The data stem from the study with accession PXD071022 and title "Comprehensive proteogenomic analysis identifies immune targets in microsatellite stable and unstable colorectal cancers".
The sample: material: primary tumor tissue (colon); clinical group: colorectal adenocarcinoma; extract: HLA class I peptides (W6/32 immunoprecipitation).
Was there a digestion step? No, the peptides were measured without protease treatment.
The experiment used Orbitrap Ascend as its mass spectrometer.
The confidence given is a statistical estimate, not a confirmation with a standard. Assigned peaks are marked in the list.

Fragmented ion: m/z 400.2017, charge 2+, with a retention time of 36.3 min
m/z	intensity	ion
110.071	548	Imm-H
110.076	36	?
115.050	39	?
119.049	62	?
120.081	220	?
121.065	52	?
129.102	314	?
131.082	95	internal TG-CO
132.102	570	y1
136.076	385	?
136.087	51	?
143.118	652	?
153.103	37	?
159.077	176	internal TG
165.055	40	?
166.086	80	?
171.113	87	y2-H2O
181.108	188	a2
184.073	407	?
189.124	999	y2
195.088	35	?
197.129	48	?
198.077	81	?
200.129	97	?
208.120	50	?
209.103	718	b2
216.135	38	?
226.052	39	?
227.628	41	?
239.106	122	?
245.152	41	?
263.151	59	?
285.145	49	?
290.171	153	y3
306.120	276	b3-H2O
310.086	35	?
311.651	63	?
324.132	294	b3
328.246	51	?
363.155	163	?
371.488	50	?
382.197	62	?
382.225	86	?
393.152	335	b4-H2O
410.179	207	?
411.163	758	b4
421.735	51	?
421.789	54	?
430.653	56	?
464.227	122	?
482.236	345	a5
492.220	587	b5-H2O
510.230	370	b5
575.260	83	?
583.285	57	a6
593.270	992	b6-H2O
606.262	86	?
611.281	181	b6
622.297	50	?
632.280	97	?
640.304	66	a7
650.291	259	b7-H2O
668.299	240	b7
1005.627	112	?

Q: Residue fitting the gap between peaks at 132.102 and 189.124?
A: Peak-to-peak difference 57.022; matches glycine (G), residue mass 57.021.

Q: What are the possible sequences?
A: HADSVTGL (almost certain)